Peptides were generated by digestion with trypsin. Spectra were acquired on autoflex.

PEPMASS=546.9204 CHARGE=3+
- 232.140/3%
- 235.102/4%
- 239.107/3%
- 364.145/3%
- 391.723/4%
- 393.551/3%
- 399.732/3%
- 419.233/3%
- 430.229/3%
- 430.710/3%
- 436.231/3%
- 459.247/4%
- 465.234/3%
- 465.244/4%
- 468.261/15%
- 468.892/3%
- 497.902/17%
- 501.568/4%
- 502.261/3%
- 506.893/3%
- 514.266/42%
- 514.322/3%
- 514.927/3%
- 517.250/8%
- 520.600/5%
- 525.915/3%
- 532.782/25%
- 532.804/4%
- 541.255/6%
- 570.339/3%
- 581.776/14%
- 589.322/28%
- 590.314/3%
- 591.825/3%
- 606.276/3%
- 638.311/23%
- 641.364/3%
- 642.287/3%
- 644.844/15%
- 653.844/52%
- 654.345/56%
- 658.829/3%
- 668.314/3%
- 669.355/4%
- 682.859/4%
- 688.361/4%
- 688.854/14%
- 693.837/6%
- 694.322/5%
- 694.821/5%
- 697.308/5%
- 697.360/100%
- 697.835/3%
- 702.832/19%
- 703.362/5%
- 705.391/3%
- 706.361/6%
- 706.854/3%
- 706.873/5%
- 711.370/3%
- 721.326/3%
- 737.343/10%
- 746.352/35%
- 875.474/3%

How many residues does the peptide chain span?
13 residues long.

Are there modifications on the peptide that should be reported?
Affirmative: phosphorylation on S11.

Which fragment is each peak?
{"697.360": "y12-H3PO4++", "654.345": "y11-H3PO4++ 13C", "653.844": "y11-H3PO4++", "514.266": "parent-H3PO4+++", "746.352": "y12++", "589.322": "y10-H3PO4++", "532.782": "y9-H3PO4++", "638.311": "y10++", "702.832": "y11++", "497.902": "y12+++", "468.261": "y8-H3PO4++", "581.776": "y9++", "737.343": "y12-H2O++", "517.250": "y8++", "541.255": "parent-NH3+++", "693.837": "y11-H2O++", "694.821": "y11-NH3++ 13C", "694.322": "y11-NH3++", "606.276": "b5", "364.145": "b3", "468.892": "y11+++", "570.339": "y5-H3PO4", "232.140": "y2", "668.314": "y5", "399.732": "y7-H3PO4++"}

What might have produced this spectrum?
1) FSELEHLDRLS(ph)GR	very high